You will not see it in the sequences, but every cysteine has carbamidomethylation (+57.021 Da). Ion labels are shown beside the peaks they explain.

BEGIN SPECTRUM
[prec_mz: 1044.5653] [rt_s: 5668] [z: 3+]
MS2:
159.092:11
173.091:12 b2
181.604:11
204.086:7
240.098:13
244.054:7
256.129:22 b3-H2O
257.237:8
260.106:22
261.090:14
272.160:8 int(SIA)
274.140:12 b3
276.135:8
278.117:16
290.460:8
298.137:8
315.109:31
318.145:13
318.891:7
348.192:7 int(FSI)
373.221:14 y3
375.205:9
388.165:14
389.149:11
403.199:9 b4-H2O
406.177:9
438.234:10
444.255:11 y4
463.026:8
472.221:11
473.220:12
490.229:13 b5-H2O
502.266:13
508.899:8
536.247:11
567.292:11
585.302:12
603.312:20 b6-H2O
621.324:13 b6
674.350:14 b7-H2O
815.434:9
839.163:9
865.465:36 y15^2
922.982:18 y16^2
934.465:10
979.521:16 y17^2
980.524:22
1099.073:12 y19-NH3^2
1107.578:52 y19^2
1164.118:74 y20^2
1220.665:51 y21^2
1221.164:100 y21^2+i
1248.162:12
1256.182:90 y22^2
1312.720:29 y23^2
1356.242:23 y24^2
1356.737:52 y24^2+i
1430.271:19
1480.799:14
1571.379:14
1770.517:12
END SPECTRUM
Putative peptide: TATFSIAILQQIDTSIRECQ[+0.9840]ALILAPTR
P(correct): 80%
Not ruled out: none of these [20%]

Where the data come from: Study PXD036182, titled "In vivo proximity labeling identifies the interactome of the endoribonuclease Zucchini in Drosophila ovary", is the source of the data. Sample species: Drosophila melanogaster. Ovaries lysed in SDS, acetone precipitated, urea denatured, reduced, alkylated, trypsin digested; biotinylated peptides enriched on streptavidin beads and eluted with acetonitrile/TFA; label-free LC-MS/MS on Orbitrap Eclipse. Experimental condition: material: ovary; extract: streptavidin-enriched biotinylated peptides. Enzyme: trypsin. Fragmentation: HCD; instrument: Orbitrap Eclipse.